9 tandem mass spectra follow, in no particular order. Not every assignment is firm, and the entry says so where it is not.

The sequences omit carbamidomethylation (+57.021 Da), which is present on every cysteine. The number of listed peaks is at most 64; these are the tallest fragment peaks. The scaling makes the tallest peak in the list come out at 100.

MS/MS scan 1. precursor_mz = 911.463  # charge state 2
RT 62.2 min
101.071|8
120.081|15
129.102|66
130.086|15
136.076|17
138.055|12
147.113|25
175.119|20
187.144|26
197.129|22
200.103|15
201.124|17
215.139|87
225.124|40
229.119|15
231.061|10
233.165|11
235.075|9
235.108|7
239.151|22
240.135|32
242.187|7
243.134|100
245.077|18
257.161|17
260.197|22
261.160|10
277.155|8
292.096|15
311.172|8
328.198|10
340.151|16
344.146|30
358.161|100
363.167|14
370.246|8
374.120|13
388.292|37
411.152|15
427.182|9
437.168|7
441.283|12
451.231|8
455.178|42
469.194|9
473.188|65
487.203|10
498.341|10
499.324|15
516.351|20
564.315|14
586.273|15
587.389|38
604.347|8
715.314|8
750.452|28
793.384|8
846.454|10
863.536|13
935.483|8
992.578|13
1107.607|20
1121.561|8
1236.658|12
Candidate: [Acetyl]-SIDDLEDELYAQKLK
Confidence in the match: 99%
Share of listed intensity explained: 77%
From protein: Tropomyosin alpha-1 chain (TPM1, P09493)
Taxon: Homo sapiens
Peaks accounted for: 101.071: Imm-Q | 129.102: y(1)-H2O | 130.086: y(1)-NH3 | 136.076: Imm-Y | 147.113: y(1) | 200.103: AQ internal | 201.124: ID-CO internal | 215.139: a(2) | 225.124: b(2)-H2O | 229.119: ID internal | 231.061: DD internal | 235.108: YA internal | 242.187: y(2)-H2O | 243.134: b(2) | 245.077: ED internal | 257.161: QK internal | 260.197: y(2) | 277.155: LY internal | 328.198: AQK internal | 340.151: b(3)-H2O | 344.146: IDD internal | 358.161: b(3) | 363.167: YAQ internal | 370.246: QKL internal | 374.120: EDE internal | 388.292: y(3) | 441.283: AQKL internal | 455.178: b(4)-H2O | 473.188: b(4) | 487.203: LEDE internal | 498.341: y(4)-H2O | 499.324: y(4)-NH3 | 516.351: y(4) | 586.273: b(5) | 587.389: y(5) | 715.314: b(6) | 750.452: y(6) | 863.536: y(7) | 992.578: y(8) | 1107.607: y(9) | 1236.658: y(10)

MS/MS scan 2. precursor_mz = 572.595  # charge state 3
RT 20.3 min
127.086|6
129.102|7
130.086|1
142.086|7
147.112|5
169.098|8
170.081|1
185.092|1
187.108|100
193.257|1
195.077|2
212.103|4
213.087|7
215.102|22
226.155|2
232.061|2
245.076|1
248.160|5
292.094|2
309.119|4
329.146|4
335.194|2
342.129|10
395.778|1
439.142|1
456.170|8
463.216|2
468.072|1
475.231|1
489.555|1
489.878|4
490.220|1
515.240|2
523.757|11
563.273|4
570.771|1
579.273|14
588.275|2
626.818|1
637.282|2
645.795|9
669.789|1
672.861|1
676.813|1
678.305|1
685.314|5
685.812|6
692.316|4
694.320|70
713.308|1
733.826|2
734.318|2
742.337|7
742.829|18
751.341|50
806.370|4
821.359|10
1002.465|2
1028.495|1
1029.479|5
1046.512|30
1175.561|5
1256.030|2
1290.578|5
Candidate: DVNPDEPKEENNSTK
Confidence in the match: 99%
Share of listed intensity explained: 87%
From protein: Zinc finger B-box domain-containing protein 1 (ZBBX, A8MT70)
Taxon: Homo sapiens
Peaks accounted for: 129.102: y(1)-H2O | 130.086: y(1)-NH3 | 147.112: y(1) | 185.092: PD-CO internal | 187.108: a(2) | 212.103: NP internal | 213.087: PD internal | 215.102: b(2) | 226.155: PK internal | 245.076: DE internal | 248.160: y(2) | 329.146: b(3) | 335.194: y(3) | 342.129: PDE internal | 456.170: NPDE internal | 463.216: y(12) 3+ | 475.231: y(8) 2+ | 515.240: y(9)-NH3 2+ | 523.757: y(9) 2+ | 563.273: y(5) | 579.273: y(10)-H2O 2+ | 588.275: y(10) 2+ | 637.282: y(11)-NH3 2+ | 645.795: y(11) 2+ | 685.314: y(12)-H2O 2+ | 685.812: y(12)-NH3 2+ | 692.316: y(6) | 694.320: y(12) 2+ | 742.337: y(13)-H2O 2+ | 742.829: y(13)-NH3 2+ | 751.341: y(13) 2+ | 821.359: y(7) | 1028.495: y(9)-H2O | 1029.479: y(9)-NH3 | 1046.512: y(9) | 1175.561: y(10) | 1290.578: y(11)

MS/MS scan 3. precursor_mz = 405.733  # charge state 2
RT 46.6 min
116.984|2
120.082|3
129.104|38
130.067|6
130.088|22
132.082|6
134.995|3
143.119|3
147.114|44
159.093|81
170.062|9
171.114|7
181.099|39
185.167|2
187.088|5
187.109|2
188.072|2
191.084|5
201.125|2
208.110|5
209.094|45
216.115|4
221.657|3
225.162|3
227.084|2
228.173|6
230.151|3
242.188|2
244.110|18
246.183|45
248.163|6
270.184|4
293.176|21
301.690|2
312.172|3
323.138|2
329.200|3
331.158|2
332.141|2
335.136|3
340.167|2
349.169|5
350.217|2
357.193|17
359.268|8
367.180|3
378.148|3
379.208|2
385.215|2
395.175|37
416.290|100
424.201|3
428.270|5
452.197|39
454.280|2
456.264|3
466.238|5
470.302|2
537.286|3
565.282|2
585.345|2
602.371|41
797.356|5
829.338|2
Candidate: [Gln->pyro-Glu]-QPWGLVK
Confidence in the match: 99%
Share of listed intensity explained: 85%
Peaks accounted for: 129.104: y(1)-H2O | 130.088: y(1)-NH3 | 143.119: GL-CO internal | 147.114: y(1) | 159.093: Imm-W | 171.114: GL internal | 181.099: a(2) | 191.084: b(2)-H2O | 209.094: b(2) | 216.115: WG-CO internal | 228.173: y(2)-H2O | 244.110: WG internal | 246.183: y(2) | 270.184: GLV internal | 293.176: y(5)-NH3 2+ | 301.690: y(5) 2+ | 350.217: y(6) 2+ | 357.193: WGL internal | 359.268: y(3) | 367.180: a(3) | 378.148: b(3)-NH3 | 395.175: b(3) | 416.290: y(4) | 424.201: a(4) | 452.197: b(4) | 456.264: WGLV internal | 537.286: a(5) | 565.282: b(5) | 585.345: y(5)-NH3 | 602.371: y(5)

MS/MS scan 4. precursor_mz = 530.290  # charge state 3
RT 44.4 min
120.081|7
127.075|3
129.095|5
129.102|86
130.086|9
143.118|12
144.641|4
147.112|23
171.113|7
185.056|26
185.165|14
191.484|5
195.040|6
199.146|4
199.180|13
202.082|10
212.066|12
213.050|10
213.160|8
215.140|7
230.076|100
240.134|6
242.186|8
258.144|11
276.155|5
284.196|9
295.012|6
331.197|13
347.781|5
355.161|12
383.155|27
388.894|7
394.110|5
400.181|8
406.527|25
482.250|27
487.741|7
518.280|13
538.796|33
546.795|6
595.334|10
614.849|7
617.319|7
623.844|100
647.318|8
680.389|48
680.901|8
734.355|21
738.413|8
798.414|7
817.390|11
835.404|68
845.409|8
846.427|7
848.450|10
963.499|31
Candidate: DNLGIIKTSEEIEK
Confidence in the match: 90%
Share of listed intensity explained: 74%
Peaks accounted for: 129.102: y(1)-H2O | 130.086: y(1)-NH3 | 143.118: LG-CO internal | 147.112: y(1) | 171.113: LG internal | 202.082: a(2) | 212.066: b(2)-H2O | 213.050: b(2)-NH3 | 230.076: b(2) | 242.186: IK internal | 258.144: y(2)-H2O | 276.155: y(2) | 284.196: LGI internal | 383.155: b(4)-NH3 | 400.181: b(4) | 482.250: y(8) 2+ | 518.280: y(4) | 538.796: y(9) 2+ | 595.334: y(10) 2+ | 614.849: y(11)-H2O 2+ | 623.844: y(11) 2+ | 647.318: y(5) | 680.389: y(12) 2+ | 734.355: y(6) | 817.390: y(7)-H2O | 835.404: y(7) | 963.499: y(8)

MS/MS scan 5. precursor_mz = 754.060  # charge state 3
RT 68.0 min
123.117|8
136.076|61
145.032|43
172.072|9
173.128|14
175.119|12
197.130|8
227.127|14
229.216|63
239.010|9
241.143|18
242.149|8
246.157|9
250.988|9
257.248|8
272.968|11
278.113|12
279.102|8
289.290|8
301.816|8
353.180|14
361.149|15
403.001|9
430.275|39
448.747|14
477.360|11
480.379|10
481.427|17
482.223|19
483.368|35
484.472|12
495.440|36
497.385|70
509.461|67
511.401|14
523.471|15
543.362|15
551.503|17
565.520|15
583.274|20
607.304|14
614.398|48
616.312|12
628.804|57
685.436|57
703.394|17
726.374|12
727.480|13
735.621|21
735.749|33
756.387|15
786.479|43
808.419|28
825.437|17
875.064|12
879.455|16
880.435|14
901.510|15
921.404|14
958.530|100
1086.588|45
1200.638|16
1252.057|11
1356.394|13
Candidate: QLQELNVAYNGAGDTAALALAR via the M+1 peak
Confidence in the match: 80%
Also possible: QLQELNVAYN[Deamidated]GAGDTAALALAR (confidence 10%)
From protein: NLR family member X1 (NLRX1, Q86UT6)
Taxon: Homo sapiens
Peaks accounted for under the best match: 136.076: Imm-Y | 175.119: y(1) | 242.149: b(2) | 246.157: y(2) | 353.180: b(3)-NH3 | 430.275: y(4) | 482.223: b(4)-NH3 | 543.362: y(5) | 614.398: y(6) | 685.436: y(7) | 726.374: b(6) | 786.479: y(8) | 808.419: b(7)-NH3 | 825.437: b(7) | 879.455: b(8)-NH3 | 901.510: y(9) | 958.530: y(10) | 1086.588: y(12) | 1200.638: y(13)

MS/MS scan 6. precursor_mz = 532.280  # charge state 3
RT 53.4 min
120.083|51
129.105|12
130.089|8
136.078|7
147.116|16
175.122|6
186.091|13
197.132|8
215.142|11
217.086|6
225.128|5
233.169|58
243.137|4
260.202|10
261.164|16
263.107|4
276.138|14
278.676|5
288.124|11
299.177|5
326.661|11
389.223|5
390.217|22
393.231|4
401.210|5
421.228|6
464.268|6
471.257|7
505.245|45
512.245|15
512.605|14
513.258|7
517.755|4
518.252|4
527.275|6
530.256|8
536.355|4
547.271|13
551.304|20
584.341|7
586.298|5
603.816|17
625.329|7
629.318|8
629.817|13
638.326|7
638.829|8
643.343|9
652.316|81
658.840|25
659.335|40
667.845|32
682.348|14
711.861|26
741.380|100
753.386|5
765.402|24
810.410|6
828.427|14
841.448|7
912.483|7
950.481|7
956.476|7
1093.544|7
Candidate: IFQLHMCEYLLK
Confidence in the match: 99%
Share of listed intensity explained: 45%
From protein: Arf-GAP with SH3 domain, ANK repeat and PH domain-containing protein 3 (ASAP3, Q8TDY4)
Taxon: Homo sapiens
Peaks accounted for: 120.083: Imm-F | 129.105: y(1)-H2O | 130.089: y(1)-NH3 | 136.078: Imm-Y | 147.116: y(1) | 233.169: a(2) | 260.202: y(2) | 261.164: b(2) | 389.223: b(3) | 536.355: y(4) | 547.271: y(8) 2+ | 603.816: y(9) 2+ | 658.840: y(10)-H2O 2+ | 659.335: y(10)-NH3 2+ | 667.845: y(10) 2+ | 741.380: y(11) 2+ | 753.386: b(6)-NH3 | 956.476: y(7) | 1093.544: y(8)

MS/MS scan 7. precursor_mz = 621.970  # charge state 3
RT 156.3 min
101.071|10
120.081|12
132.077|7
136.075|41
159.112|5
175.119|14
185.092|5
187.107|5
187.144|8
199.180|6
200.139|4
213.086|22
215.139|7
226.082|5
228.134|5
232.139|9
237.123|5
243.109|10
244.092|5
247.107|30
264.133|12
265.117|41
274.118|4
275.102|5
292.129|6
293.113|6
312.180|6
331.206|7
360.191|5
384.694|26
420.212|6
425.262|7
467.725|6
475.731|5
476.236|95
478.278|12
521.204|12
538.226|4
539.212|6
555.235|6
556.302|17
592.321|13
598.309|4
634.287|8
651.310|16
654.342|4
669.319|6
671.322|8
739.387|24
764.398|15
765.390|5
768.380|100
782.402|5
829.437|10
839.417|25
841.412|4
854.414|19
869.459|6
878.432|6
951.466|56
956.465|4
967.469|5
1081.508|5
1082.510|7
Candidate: QYYTLLNQAPDMLHR via the M+1 peak
Confidence in the match: 50%
Also possible: QYYTLLN[Deamidated]QAPDMLHR (confidence 35%); QYYTLLNQ[Deamidated]APDMLHR (confidence 5%)
From protein: Ras GTPase-activating protein-binding protein 1 (G3BP1, Q13283)
Taxon: Homo sapiens
Peaks accounted for under the best match: 101.071: a(1) | 136.075: Imm-Y | 175.119: y(1) | 185.092: PD-CO internal | 187.144: TL-CO internal | 200.139: LN-CO internal | 213.086: PD internal | 215.139: TL internal | 228.134: LN internal | 237.123: YT-CO internal | 243.109: NQ internal | 247.107: YT-H2O internal | 264.133: a(2) | 265.117: YT internal | 274.118: b(2)-H2O | 275.102: b(2)-NH3 | 292.129: b(2) | 312.180: y(2) | 384.694: y(6) 2+ | 420.212: y(7) 2+ | 425.262: y(3) | 475.731: y(8)-NH3 2+ | 476.236: y(8)-NH3 2+ isotope | 538.226: b(4)-H2O | 539.212: b(4)-NH3 | 556.302: y(4) | 651.310: b(5)-H2O | 654.342: y(11) 2+ | 669.319: b(5) | 671.322: y(5) | 764.398: b(6)-H2O | 765.390: b(6)-NH3 | 768.380: y(6) | 782.402: b(6) | 839.417: y(7) | 878.432: b(7)-H2O | 967.469: y(8) | 1081.508: y(9) | 1082.510: y(9) isotope

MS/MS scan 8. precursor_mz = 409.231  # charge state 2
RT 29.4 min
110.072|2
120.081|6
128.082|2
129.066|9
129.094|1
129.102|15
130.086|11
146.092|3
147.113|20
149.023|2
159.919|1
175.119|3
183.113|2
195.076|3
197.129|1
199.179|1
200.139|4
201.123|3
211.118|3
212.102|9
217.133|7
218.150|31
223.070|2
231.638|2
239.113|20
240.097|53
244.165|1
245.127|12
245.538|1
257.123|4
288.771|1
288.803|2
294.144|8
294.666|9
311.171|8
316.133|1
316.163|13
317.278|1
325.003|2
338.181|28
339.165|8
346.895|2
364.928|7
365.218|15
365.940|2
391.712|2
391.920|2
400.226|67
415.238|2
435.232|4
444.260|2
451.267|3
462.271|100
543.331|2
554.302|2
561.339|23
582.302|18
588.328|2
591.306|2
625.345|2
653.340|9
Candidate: QQVPFAK
Confidence in the match: 99%
Share of listed intensity explained: 81%
From protein: E1A-binding protein p400 (EP400, Q96L91)
Taxon: Homo sapiens
Peaks accounted for: 120.081: Imm-F | 129.102: y(1)-H2O | 130.086: y(1)-NH3 | 147.113: y(1) | 197.129: VP internal | 200.139: y(2)-H2O | 201.123: y(2)-NH3 | 217.133: PF-CO internal | 218.150: y(2) | 231.638: y(4) 2+ | 239.113: b(2)-H2O | 240.097: b(2)-NH3 | 245.127: PF internal | 257.123: b(2) | 316.163: PFA internal | 338.181: b(3)-H2O | 339.165: b(3)-NH3 | 365.218: y(3) | 400.226: prec-H2O 2+ | 435.232: b(4)-H2O | 444.260: y(4)-H2O | 462.271: y(4) | 561.339: y(5) | 582.302: b(5)-H2O | 653.340: b(6)-H2O

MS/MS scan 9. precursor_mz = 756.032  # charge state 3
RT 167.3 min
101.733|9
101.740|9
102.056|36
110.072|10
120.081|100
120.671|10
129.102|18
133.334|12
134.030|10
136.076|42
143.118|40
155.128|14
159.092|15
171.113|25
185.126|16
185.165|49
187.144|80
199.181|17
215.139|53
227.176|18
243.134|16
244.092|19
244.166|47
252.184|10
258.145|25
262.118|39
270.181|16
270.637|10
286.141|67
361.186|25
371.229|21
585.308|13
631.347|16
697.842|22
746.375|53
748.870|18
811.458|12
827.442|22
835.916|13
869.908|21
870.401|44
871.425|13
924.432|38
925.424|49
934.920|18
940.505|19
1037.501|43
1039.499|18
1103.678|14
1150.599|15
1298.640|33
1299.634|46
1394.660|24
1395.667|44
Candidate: DGLLENQTPEFFQ[Deamidated]DVCKPK
Confidence in the match: 55%
Also possible: DGLLEN[Deamidated]QTPEFFQDVCKPK (confidence 20%); DGLLENQ[Deamidated]TPEFFQDVCKPK (confidence 10%)
Same sequence; the site is what is uncertain.
From protein: Fatty acid synthase (FASN, P49327)
Taxon: Homo sapiens
Peaks accounted for under the best match: 102.056: Imm-E | 120.081: Imm-F | 129.102: y(1)-H2O | 244.166: y(2) | 258.145: a(3) | 286.141: b(3) | 746.375: y(6) | 748.870: y(12) 2+ | 869.908: y(14) 2+ | 871.425: b(8) | 925.424: y(15)-H2O 2+ | 1395.667: y(11)

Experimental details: Organism of origin: Homo sapiens. enzyme=trypsin. Frag. method: HCD.